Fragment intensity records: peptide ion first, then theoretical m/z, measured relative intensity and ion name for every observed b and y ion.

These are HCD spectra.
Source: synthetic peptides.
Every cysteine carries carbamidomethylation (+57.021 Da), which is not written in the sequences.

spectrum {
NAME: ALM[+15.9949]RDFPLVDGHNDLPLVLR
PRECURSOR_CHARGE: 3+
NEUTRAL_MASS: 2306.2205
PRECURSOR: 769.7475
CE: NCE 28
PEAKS
175.119   333 <y1>
288.203   143 <y2>
424.210   190 <b7^2>
480.752   48 <b8^2>
538.814   619 <y9^2>
567.325   856 <y10^2>
597.408   904 <y5>
603.292   143 <b5>
624.838   380 <y11^2>
674.373   143 <y12^2>
684.840   285 <b12^2>
710.492   666 <y6>
741.862   333 <b13^2>
750.360   238 <b6>
779.441   190 <y14^2>
799.375   571 <b14^2>
825.519   571 <y7>
852.975   190 <y15^2>
855.917   380 <b15^2>
939.562   999 <y8>
960.497   285 <b8>
960.985   143 <b17^2>
1010.520   143 <b18^2>
1059.566   238 <b9>
1076.621   48 <y9>
1133.643   48 <y10>
1174.593   380 <b10>
1231.614   380 <b11>
1248.670   333 <y11>
}

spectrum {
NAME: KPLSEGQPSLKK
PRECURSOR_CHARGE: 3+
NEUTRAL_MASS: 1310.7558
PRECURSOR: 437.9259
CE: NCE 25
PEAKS
147.113   50 <y1>
226.155   40 <b2>
275.208   40 <y2>
286.692   569 <y5^2>
306.671   40 <b6^2>
339.239   80 <b3>
370.701   80 <b7^2>
379.232   30 <y7^2>
388.292   40 <y3>
426.271   110 <b4>
475.324   100 <y4>
487.269   40 <y9^2>
543.811   50 <y10^2>
555.314   150 <b5>
572.377   999 <y5>
583.332   30 <b11^2>
592.338   350 <y11^2>
612.335   260 <b6>
740.394   190 <b7>
757.457   10 <y7>
973.531   30 <y9>
1037.563   10 <b10>
}

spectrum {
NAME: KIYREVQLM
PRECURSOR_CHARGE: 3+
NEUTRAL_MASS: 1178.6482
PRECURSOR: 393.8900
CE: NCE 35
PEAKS
150.058   999 <y1>
242.186   30 <b2>
263.142   90 <y2>
345.700   90 <b5^2>
395.235   390 <b6^2>
459.264   260 <b7^2>
515.806   20 <b8^2>
561.351   30 <b4>
690.393   50 <b5>
917.520   190 <b7>
}

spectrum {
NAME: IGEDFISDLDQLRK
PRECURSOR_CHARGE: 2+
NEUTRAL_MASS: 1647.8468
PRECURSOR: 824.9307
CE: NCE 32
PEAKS
147.113   30 <y1>
171.113   110 <b2>
300.155   80 <b3>
303.214   80 <y2>
415.182   210 <b4>
416.298   40 <y3>
487.767   30 <y8^2>
544.357   230 <y4>
562.251   220 <b5>
617.843   90 <y10^2>
659.383   120 <y5>
675.357   130 <y11^2>
739.878   60 <y12^2>
751.878   20 <b13^2>
762.367   10 <b7>
768.389   190 <y13^2>
772.468   300 <y6>
877.394   20 <b8>
887.495   190 <y7>
974.527   999 <y8>
1087.611   400 <y9>
1105.505   10 <b10>
1234.679   170 <y10>
1349.706   110 <y11>
1478.749   10 <y12>
1535.770   60 <y13>
}

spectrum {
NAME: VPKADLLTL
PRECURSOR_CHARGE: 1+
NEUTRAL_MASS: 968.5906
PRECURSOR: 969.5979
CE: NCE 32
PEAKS
197.128   170 <b2>
325.223   190 <b3>
396.261   280 <b4>
511.287   380 <b5>
624.372   719 <b6>
737.456   999 <b7>
773.477   80 <y7>
838.503   420 <b8>
870.529   240 <y8>
}

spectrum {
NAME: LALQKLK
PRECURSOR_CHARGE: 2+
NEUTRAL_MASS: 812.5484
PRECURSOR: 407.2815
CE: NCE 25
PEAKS
147.113   70 <y1>
185.128   430 <b2>
260.197   40 <y2>
298.213   40 <b3>
315.221   260 <y5^2>
350.739   270 <y6^2>
388.292   110 <y3>
426.271   20 <b4>
516.350   250 <y4>
554.366   70 <b5>
629.434   999 <y5>
667.450   70 <b6>
700.472   689 <y6>
}

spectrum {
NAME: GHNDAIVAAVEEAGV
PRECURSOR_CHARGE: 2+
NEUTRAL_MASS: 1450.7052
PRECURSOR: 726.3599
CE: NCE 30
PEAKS
118.086   110 <y1>
175.108   310 <y2>
195.088   60 <b2>
246.145   260 <y3>
309.131   40 <b3>
354.177   50 <b7^2>
375.187   100 <y4>
389.696   340 <b8^2>
424.158   50 <b4>
425.214   809 <b9^2>
474.749   599 <b10^2>
495.195   190 <b5>
504.230   110 <y5>
539.270   330 <b11^2>
603.298   60 <y6>
603.791   120 <b12^2>
608.279   430 <b6>
639.310   10 <b13^2>
674.336   20 <y7>
707.347   440 <b7>
745.373   30 <y8>
778.384   440 <b8>
844.441   10 <y9>
849.421   999 <b9>
948.490   519 <b10>
1077.532   220 <b11>
1206.575   120 <b12>
1277.612   30 <b13>
1334.634   30 <b14>
}

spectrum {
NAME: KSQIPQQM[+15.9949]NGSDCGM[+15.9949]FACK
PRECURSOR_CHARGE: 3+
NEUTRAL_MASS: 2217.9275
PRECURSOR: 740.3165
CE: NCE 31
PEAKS
147.113   160 <y1>
216.134   100 <b2>
307.143   340 <y2>
344.193   50 <b3>
378.181   220 <y3>
405.727   30 <b7^2>
457.277   999 <b4>
479.245   30 <b8^2>
525.249   160 <y4>
564.777   40 <b10^2>
608.293   50 <b11^2>
672.284   90 <y5>
682.388   160 <b6>
729.306   300 <y6>
810.447   90 <b7>
881.836   629 <y15^2>
889.336   240 <y7>
957.482   50 <b8>
1004.363   280 <y8>
1071.525   40 <b9>
1091.396   140 <y9>
1148.417   120 <y10>
1262.460   110 <y11>
}

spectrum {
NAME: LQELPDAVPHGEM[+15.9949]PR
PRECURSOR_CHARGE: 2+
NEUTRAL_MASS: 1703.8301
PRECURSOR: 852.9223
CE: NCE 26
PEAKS
242.150   340 <b2>
371.193   719 <b3>
419.207   40 <y3>
420.195   40 <y7^2>
484.277   240 <b4>
605.271   80 <y5>
611.288   410 <y11^2>
667.830   170 <y12^2>
732.351   140 <y13^2>
742.330   30 <y6>
767.393   70 <b7>
796.380   40 <y14^2>
839.383   989 <y7>
866.462   200 <b8>
938.451   80 <y8>
1009.488   110 <y9>
1100.573   40 <b10>
1124.515   30 <y10>
1157.595   270 <b11>
1221.568   999 <y11>
1334.652   50 <y12>
1463.695   110 <y13>
}

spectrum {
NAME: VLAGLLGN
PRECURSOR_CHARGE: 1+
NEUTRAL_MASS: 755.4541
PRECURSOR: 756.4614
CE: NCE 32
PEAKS
133.061   110 <y1>
190.082   110 <y2>
213.160   260 <b2>
284.197   290 <b3>
303.166   300 <y3>
341.218   999 <b4>
416.250   30 <y4>
454.302   829 <b5>
473.272   60 <y5>
544.309   110 <y6>
567.386   130 <b6>
624.408   40 <b7>
657.393   20 <y7>
}

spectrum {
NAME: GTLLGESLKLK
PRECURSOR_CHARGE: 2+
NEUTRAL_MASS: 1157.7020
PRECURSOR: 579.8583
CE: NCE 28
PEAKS
147.113   50 <y1>
159.076   50 <b2>
260.197   50 <y2>
272.160   220 <b3>
385.245   70 <b4>
387.740   20 <y7^2>
388.292   50 <y3>
444.282   150 <y8^2>
500.824   210 <y9^2>
551.348   40 <y10^2>
588.408   110 <y5>
717.451   100 <y6>
774.472   999 <y7>
887.556   430 <y8>
1000.640   90 <y9>
1012.604   40 <b10>
}